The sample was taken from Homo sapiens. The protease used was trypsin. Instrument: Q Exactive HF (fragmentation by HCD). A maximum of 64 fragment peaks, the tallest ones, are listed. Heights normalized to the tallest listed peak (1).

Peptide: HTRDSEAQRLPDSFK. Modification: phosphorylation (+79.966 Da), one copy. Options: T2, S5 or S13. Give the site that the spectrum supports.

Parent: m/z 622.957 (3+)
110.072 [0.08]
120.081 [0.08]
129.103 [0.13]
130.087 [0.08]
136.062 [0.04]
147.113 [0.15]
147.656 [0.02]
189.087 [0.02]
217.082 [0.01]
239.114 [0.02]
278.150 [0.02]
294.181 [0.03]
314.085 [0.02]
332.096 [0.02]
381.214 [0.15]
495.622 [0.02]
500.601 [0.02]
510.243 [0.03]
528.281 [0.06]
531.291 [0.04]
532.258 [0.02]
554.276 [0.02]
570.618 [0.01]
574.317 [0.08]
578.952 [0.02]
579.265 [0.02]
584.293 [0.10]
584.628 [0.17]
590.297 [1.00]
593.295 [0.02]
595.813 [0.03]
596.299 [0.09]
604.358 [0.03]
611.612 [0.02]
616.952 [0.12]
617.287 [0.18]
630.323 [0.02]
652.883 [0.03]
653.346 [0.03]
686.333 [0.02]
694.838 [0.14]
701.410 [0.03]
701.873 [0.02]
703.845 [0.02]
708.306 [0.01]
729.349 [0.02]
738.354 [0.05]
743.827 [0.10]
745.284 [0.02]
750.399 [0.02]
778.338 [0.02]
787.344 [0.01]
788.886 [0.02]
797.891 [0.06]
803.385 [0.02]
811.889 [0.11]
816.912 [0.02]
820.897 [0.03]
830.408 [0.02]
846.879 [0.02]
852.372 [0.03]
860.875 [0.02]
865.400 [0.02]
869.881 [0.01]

The fragment evidence, b2 at 239.114 and b4 at 510.243, agrees with S5 but not with T2. The evidence from y3 at 381.214, y9++ at 531.291 and b12++ at 743.827 fits S5 and not S13. HTRDS[+79.9663]EAQRLPDSFK, modified at S5.

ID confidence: 99%
Fragment annotation: 147.113 = y1 +K, 294.181 = y2 +F, 381.214 = y3 +S, 593.295 = y5 +PD, 531.291 = y9++, 595.813 = y10++ +E, 865.400 = y14++, 239.114 = b2 +HT, 510.243 = b4 +RD, 743.827 = b12++, 787.344 = b13++ +S, 860.875 = b14++ +F, 129.103 = y1-H2O, 130.087 = y1-NH3, 630.323 = y11-H3PO4++, 579.265 = b5-H3PO4, 708.306 = b6-H3PO4, 532.258 = b9-H3PO4++, 694.838 = b12-H3PO4++, 738.354 = b13-H3PO4++, 778.338 = b13-H2O++, 811.889 = b14-H3PO4++, 590.297 = parent-H3PO4+++, 616.952 = parent-H2O+++, 617.287 = parent-NH3+++, 110.072 = imm H, 120.081 = imm F